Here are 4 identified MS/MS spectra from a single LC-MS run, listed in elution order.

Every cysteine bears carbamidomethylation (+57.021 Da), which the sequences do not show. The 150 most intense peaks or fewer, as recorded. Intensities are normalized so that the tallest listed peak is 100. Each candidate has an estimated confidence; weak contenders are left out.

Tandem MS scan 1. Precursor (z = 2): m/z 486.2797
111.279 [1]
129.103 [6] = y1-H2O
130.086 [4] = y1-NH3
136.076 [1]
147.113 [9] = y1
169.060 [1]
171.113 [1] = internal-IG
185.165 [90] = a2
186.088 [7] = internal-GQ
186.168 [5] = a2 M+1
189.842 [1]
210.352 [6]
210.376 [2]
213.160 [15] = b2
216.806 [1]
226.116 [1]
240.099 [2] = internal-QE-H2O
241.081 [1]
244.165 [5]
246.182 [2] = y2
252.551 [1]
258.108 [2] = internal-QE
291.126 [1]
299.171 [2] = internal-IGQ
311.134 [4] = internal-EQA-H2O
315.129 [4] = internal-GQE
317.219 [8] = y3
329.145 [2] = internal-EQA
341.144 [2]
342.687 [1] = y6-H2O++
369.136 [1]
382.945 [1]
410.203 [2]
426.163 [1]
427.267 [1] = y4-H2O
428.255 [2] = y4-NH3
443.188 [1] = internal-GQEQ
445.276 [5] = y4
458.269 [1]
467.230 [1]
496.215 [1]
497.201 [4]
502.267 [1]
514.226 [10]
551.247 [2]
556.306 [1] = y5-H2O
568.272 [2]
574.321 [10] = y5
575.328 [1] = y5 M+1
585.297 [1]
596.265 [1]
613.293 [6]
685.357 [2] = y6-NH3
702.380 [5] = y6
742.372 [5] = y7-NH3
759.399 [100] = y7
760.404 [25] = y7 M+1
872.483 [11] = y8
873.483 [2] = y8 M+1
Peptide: VIGQEQAVK
Confidence: 99%
Precursor error: +0.1 ppm | Share of listed intensity explained: 85% | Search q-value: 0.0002

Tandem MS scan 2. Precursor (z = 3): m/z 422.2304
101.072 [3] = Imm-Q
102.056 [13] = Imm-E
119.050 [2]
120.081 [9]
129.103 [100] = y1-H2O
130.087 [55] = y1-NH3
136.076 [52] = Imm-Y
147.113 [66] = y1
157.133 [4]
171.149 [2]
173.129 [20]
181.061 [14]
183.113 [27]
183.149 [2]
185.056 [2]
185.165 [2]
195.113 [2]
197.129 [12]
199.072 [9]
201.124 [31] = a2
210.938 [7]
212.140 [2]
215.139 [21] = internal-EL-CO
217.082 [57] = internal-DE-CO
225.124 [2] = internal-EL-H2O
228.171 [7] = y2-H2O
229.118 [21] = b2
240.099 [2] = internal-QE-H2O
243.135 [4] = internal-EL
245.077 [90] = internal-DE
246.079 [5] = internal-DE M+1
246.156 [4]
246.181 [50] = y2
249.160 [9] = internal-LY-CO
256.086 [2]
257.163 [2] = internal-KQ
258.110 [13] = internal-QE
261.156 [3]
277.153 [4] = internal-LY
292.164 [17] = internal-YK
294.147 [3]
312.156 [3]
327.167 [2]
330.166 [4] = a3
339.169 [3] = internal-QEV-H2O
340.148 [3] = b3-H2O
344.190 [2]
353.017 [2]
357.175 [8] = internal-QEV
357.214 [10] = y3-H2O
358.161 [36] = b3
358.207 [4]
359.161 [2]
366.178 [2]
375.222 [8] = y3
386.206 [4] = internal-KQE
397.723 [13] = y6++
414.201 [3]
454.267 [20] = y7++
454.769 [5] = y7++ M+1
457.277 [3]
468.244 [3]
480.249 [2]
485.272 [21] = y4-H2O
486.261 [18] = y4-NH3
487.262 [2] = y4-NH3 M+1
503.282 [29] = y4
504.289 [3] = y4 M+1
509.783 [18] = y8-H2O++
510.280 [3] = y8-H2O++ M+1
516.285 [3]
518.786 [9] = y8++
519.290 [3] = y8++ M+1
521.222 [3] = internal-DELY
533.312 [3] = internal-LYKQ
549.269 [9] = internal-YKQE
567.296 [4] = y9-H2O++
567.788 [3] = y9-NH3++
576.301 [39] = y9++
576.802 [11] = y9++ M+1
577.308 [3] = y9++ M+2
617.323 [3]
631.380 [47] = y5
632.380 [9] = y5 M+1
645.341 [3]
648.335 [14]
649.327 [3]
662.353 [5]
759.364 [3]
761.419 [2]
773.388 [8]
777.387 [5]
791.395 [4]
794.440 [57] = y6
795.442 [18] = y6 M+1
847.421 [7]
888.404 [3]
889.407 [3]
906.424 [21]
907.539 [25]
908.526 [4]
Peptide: LDELYKQEVK
Confidence: 99%
Precursor error: -1.3 ppm | Share of listed intensity explained: 80% | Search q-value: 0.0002

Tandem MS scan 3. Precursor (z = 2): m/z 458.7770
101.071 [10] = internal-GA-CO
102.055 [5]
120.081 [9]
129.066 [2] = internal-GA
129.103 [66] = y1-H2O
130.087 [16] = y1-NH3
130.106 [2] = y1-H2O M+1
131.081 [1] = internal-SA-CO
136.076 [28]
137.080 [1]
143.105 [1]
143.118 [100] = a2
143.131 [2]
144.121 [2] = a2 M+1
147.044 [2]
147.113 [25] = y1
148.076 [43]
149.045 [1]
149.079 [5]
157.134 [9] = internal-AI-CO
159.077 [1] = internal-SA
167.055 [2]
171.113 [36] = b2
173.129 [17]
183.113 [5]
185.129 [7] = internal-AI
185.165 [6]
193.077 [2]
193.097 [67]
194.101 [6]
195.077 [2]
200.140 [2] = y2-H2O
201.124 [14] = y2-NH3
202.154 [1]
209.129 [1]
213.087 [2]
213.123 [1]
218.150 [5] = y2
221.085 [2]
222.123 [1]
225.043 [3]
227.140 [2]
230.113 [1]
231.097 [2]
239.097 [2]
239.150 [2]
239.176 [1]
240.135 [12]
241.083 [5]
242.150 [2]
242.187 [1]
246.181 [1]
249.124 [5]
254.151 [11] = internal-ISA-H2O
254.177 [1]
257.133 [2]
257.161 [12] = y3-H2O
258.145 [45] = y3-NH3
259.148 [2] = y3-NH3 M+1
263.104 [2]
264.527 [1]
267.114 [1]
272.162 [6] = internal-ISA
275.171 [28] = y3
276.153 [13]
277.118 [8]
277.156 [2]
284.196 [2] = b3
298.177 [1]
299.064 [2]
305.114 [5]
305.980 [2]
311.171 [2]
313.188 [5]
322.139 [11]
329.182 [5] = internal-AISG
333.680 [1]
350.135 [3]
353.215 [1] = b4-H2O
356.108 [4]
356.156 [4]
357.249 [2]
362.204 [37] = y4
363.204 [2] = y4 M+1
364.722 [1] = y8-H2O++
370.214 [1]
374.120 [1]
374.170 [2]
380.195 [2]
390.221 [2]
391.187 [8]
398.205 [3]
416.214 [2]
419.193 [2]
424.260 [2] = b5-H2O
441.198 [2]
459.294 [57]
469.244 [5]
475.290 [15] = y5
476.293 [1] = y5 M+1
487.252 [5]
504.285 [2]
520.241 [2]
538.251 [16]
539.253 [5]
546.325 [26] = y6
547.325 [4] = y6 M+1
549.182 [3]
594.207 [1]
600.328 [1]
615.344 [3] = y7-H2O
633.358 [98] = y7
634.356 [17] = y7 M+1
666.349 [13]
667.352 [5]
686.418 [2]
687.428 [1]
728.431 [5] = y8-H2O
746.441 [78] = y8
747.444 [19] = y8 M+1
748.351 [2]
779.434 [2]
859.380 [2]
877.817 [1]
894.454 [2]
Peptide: AVISAISGAK
Confidence: 99%
Precursor error: +0.6 ppm | Share of listed intensity explained: 60% | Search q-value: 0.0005

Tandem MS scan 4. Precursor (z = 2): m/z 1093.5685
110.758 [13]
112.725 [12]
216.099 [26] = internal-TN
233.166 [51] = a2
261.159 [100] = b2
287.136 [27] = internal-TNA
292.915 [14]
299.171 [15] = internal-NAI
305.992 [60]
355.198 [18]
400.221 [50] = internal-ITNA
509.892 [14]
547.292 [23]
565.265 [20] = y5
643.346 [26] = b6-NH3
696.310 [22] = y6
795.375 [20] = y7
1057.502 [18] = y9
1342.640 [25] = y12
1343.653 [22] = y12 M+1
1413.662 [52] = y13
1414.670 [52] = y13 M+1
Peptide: IFITNAIAGDIYVVMAMTDK
Confidence: 90%
Precursor error: +2.8 ppm | Share of listed intensity explained: 78% | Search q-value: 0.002

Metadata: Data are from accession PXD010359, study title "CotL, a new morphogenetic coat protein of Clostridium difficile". Source organism: Clostridioides difficile 630. The study characterises CotL, a spore coat protein of Clostridioides difficile needed for assembly of the spore coat and exosporium. Shotgun proteomics of purified spores was used to identify spore proteins. Only one run, from strain 630 spores, is deposited here. Digestion of the proteins employed trypsin. Acquisition: HCD on Q Exactive HF.